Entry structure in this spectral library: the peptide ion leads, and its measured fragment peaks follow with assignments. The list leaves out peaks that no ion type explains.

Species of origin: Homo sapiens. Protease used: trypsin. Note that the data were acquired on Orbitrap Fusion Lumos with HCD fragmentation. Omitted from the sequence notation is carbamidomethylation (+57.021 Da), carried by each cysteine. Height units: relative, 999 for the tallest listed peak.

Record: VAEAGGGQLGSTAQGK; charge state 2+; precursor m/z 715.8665
129.102	98	y1-18
130.086	38	y1-17
143.118	519	a2
147.113	63	y1
155.081	47	int TA-18
171.113	999	b2
173.092	165	int TA
183.077	82	int AE-18
186.088	89	int GQ
186.124	38	y2-18
201.087	333	int AE
204.134	312	y2
243.109	86	int GGQ
272.125	163	int AEA
272.161	44	a3
300.158	420	b3
314.182	84	y3-18
315.166	119	y3-17
329.145	46	int AEAG
332.193	185	y3
403.230	211	y4
467.223	41	b6-18
504.278	204	y5
591.309	184	y6
630.322	40	y7-18
631.311	63	y7-17
648.331	832	y7
670.314	62	b8
743.401	36	y8-18
761.415	452	y8
872.452	83	y9-17
889.466	66	y9
929.465	42	y10-17
946.494	188	y10
986.489	38	y11-17
1003.517	273	y11
1042.535	42	y12-18
1043.519	86	y12-17
1060.538	679	y12
1114.555	47	y13-17
1131.576	349	y13
1242.615	40	y14-18
1260.617	96	y14
Assignment confidence: high, 99%

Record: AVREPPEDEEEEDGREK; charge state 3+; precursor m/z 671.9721
129.102	137	y1-18
130.086	66	y1-17
143.118	286	a2
147.113	100	y1
171.113	101	b2
217.082	88	int ED-28
227.102	65	int EP
231.097	60	int EE-28
241.082	155	int EE-18
245.076	156	int ED
245.143	108	y4^2+
259.092	146	int EE
277.158	265	b5^2+
325.684	235	b6^2+
327.214	183	b3
342.129	93	int PED
358.172	87	y6-18^2+
367.175	80	y6^2+
383.202	57	int REP
390.207	97	b7^2+
422.693	126	y7-18^2+
428.262	110	a4
447.719	232	b8^2+
456.257	460	b4
487.216	102	y8-18^2+
489.278	532	y4
496.222	76	y8^2+
512.241	162	b9^2+
551.736	116	y9-18^2+
553.309	475	b5
576.761	59	b10^2+
586.296	60	y5-18
604.305	527	y5
665.968	71	p-18^3+
715.336	126	y6-18
716.321	115	y6-17
733.348	628	y6
751.412	150	a7
779.404	483	b7
779.822	67	y13^2+
844.378	221	y7-18
845.371	124	y7-17
862.391	692	y7
894.431	999	b8
973.425	175	y8-18
991.433	387	y8
995.474	101	a9
1023.474	426	b9
1102.470	77	y9-18
1120.478	121	y9
1124.523	86	a10
1152.517	240	b10
1235.501	131	y10
1281.562	69	b11
Assignment confidence: high, 99%

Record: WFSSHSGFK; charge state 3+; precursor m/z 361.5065
110.071	591	H immonium
120.081	999	F immonium
129.102	372	y1-18
130.086	280	y1-17
147.113	387	y1
159.092	436	W immonium
288.151	54	y5^2+
312.132	39	int SSH
351.204	43	y3
438.236	135	y4
575.288	45	y5
662.329	56	y6
749.357	81	y7
Assignment confidence: high, 99%

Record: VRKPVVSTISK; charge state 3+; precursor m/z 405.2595
112.086	122	R-17 immonium
120.081	999	b2-17^2+
129.102	766	y1-18
130.086	336	y1-17
147.113	519	y1
216.135	78	y2-18
234.144	507	y2
239.151	124	b2-17
256.178	87	b2
290.700	96	b5^2+
347.231	133	y3
384.272	243	b3
535.307	354	y5
552.402	235	a5
580.397	257	b5
634.373	227	y6
733.431	78	y7
Assignment confidence: high, 99%

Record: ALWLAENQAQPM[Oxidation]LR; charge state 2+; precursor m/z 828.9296
112.087	84	R-17 immonium
157.134	143	a2
158.092	165	y1-17
159.092	999	W immonium
175.119	752	y1
185.128	201	b2
371.207	304	b3
468.295	255	y4-64
532.293	380	y4
660.353	80	y5
667.392	126	y6-64
731.382	127	y6
784.401	145	y13-18^2+
909.490	144	y8-64
973.492	107	y8
1038.536	236	y9-64
1102.533	108	y9
1109.569	350	y10-64
1173.564	164	y10
1222.656	153	y11-64
1286.662	79	y11
Assignment confidence: high, 99%

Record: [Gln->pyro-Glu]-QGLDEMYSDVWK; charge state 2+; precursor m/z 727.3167
129.103	500	y1-18
130.086	374	y1-17
136.076	999	Y immonium
147.113	762	y1
159.092	498	W immonium
254.151	293	a3
282.146	311	b3
333.192	640	y2
397.172	706	b4
432.263	196	y3
508.204	297	b5-18
526.214	465	b5
634.326	387	y5
797.385	593	y6
928.434	630	y7
Assignment confidence: high, 99%